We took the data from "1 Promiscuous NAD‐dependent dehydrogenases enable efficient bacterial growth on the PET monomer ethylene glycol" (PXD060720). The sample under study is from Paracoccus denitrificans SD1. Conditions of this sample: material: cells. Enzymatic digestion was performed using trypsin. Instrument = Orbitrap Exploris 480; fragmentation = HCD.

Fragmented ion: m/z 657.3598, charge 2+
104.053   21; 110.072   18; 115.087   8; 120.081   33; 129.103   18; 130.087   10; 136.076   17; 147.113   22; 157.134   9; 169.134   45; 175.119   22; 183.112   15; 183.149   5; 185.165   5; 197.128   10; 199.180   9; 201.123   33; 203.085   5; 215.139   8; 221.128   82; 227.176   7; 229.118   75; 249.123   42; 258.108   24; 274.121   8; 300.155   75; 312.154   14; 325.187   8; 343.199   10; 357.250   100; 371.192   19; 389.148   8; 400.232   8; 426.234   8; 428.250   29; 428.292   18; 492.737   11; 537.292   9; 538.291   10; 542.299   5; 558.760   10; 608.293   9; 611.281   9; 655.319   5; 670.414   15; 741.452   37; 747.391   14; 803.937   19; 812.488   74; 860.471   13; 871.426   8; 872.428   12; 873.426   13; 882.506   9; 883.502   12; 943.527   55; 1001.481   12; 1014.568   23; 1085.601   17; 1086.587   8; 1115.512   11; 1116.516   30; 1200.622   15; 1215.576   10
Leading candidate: LDAAMAAELAPLK [99%]
Calculated mass: 1312.7061 Da
Matched intensity: 50%
Backbone bonds with an ion: 9 of 12
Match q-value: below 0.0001
Source protein: DNA repair protein RecN (Pden_4484, A1BAK4)
Protein's organism: Paracoccus denitrificans
Observed mass: 1312.705 Da
Ions assigned:
357.250  y3
300.155  b3
229.118  b2
812.488  y8
943.527  y9
741.452  y7
201.123  a2
258.108  internal DAA
1014.568  y10
147.113  y1
104.053  Imm-M
371.192  b4
129.103  y1-H2O
1085.601  y11
1200.622  y12
670.414  y6
130.087  y1-NH3
343.199  a4
274.121  internal AAM
389.148  internal DAAM
203.085  internal AM